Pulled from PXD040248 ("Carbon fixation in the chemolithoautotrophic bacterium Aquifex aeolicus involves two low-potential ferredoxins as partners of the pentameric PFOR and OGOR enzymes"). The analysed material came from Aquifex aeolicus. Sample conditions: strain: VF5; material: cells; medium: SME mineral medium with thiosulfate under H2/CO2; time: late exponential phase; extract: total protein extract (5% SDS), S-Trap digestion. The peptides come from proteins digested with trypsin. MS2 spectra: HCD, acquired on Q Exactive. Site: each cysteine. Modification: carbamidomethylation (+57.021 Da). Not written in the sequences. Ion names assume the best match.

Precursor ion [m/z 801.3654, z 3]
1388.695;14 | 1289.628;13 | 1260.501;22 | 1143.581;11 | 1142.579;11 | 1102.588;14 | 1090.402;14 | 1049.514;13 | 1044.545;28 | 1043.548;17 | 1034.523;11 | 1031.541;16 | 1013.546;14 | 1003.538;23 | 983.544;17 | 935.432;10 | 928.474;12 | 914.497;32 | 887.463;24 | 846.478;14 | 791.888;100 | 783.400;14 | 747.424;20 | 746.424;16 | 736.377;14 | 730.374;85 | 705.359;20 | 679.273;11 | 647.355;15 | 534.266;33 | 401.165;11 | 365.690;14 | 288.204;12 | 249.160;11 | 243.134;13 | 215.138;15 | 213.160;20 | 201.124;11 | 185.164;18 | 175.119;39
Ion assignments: y1 +R = 175.119, y6 = 730.374, y6(2+) = 365.690, y8 +IA = 914.497, y10 +PM = 1142.579, b10 = 1090.402, b12 +LG = 1260.501, y7-H2O = 783.400, y13-H2O(2+) = 705.359, y17-NH3(2+) = 935.432, y10 13C = 1143.581
Best match: VGDPM(ox)NEDTDLGPMIAPSELER
Confidence: 0.60
Also possible: something else (0.40)
Observed mass: 2401.074 Da